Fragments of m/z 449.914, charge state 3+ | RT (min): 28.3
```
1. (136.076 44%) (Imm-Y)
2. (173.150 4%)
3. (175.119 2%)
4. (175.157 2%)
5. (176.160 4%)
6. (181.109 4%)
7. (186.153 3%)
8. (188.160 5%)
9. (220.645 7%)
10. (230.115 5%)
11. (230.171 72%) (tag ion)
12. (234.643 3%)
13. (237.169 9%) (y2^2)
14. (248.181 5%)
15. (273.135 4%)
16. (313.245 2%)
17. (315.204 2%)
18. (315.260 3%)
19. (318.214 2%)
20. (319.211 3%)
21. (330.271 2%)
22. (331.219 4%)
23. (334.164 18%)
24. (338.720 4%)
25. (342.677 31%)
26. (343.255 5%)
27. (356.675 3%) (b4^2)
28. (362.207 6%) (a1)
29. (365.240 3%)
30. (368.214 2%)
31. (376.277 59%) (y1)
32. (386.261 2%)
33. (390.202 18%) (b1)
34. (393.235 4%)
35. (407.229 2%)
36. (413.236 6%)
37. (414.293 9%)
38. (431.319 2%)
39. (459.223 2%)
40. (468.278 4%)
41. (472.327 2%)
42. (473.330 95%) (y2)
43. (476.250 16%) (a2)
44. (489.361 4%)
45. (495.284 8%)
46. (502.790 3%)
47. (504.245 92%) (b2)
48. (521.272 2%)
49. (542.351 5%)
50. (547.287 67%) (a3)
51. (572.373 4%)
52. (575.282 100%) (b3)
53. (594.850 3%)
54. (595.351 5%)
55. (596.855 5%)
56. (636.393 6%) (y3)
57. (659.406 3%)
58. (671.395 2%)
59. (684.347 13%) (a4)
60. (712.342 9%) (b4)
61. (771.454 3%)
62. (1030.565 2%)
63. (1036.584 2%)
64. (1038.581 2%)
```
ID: [TMT6plex]-C[Carbamidomethyl]NAHYPK[TMT6plex]
Posterior probability: 98%
Calculated mass: 1346.7171 Da | Share of listed intensity explained: 74% | Cleavages seen: 6 of 6 | Neutral mass: 1346.720 Da

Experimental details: Source species: Mus musculus. The sample: material: spinal cord, Triton X-100 insoluble fraction; extract: 0.5% Triton X-100 insoluble fraction. Digestion protease: trypsin. Acquired on Orbitrap Fusion Lumos.